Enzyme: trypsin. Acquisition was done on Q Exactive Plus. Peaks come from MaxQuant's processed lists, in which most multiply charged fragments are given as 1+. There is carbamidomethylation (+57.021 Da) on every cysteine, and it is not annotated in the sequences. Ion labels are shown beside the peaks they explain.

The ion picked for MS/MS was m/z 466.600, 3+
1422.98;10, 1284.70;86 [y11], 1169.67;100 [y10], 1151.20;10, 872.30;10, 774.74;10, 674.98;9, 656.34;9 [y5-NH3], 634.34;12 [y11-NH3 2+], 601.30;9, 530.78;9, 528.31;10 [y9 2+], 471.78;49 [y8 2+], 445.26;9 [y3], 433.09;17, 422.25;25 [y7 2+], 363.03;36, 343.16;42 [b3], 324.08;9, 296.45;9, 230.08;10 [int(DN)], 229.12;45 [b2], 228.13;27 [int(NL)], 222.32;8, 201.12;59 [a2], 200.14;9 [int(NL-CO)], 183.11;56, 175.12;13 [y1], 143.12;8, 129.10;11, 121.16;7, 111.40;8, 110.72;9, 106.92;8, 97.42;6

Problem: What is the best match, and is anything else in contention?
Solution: LDNLVAVLDRNR
Confidence: 0.99

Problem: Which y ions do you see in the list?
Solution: y1, y3, y7, y8, y9, y10 and y11.